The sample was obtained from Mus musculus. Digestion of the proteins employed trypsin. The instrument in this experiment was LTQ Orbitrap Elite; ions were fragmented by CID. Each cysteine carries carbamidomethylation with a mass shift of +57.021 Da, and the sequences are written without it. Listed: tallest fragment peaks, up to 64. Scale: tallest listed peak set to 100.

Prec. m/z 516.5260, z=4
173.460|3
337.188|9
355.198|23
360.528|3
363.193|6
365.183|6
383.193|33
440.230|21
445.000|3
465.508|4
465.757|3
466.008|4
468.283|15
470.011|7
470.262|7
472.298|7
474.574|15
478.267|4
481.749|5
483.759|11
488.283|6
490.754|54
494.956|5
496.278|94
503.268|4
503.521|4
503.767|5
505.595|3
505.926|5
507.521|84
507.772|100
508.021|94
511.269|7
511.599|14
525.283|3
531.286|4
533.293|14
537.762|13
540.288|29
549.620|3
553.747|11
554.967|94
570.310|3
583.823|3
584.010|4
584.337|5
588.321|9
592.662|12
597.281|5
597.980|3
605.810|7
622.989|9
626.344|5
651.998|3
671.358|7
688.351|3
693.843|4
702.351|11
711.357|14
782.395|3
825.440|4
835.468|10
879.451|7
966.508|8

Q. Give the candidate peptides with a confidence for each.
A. EGTLLKPNMVTPGHACPIK, secure

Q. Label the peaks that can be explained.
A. y15^3 = 554.967 | b5-18 = 496.278 | y9^2 = 490.754 | b4-18 = 383.193 | y10^2 = 540.288 | internal VTPG = 355.198 | y8^2 = 440.230 | y13^3 = 474.574 | b10-18^2 = 533.293 | y13^2 = 711.357 | y16^3 = 592.662 | y13-18^2 = 702.351 | b9-18^2 = 483.759 | b8-18 = 835.468 | y5 = 588.321 | b9-18 = 966.508 | y11^2 = 605.810 | y17^4 M+1 = 470.262 | y17^4 = 470.011 | y8 = 879.451 | y6^2 = 363.193 | y17^3 = 626.344 | y9-18^2 = 481.749 | y10-18^2 = 531.286 | b11-18^2 = 583.823 | y10^3 = 360.528 | y7 = 782.395